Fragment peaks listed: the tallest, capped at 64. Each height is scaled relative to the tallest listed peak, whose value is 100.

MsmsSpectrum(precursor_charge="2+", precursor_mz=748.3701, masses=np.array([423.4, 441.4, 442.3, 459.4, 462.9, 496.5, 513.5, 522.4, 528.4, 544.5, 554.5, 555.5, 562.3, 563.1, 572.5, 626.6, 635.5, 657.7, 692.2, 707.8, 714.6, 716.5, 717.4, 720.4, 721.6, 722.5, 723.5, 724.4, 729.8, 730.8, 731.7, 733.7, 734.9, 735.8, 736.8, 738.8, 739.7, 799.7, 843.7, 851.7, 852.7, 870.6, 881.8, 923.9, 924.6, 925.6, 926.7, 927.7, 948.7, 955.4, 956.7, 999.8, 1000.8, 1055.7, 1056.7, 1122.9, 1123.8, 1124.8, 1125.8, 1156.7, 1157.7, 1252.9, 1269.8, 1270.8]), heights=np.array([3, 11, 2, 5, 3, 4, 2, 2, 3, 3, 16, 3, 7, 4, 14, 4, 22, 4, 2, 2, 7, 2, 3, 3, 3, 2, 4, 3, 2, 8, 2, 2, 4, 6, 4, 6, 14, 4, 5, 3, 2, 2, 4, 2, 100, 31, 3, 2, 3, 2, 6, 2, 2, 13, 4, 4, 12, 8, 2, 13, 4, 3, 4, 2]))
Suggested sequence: LILTMPASM[Oxidation]SMER, fairly confident, 90% / LILTMPASMSM[Oxidation]ER, doubtful, 10%
Calculated mass: 1494.7244 Da
Error: +0.8 ppm
Cleavages seen: 5 of 12
Measured neutral mass: 1494.726 Da
Residues the ladder does not order: P6-M9, S10-R13
Peaks accounted for (top candidate): {"b_4-H2O": 423.4, "b_4": 441.4, "b_4 isotope": 442.3, "y_4": 522.4, "a_5": 544.5, "b_5-H2O": 554.5, "b_5-H2O isotope": 555.5, "b_5": 572.5, "y_11++": 635.5, "precursor-H2O++": 739.7, "y_8": 924.6, "y_8 isotope": 925.6, "b_9-H2O": 956.7, "y_9": 1055.7, "y_9 isotope": 1056.7, "y_10": 1156.7, "y_10 isotope": 1157.7, "y_11": 1269.8, "y_11 isotope": 1270.8}

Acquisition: The sample was prepared from Selaginella moellendorffii. Proteins were cut into peptides with trypsin. Spectra were acquired on Orbitrap Fusion Lumos. Low-resolution MS/MS; allow 0.5 m/z on fragment masses.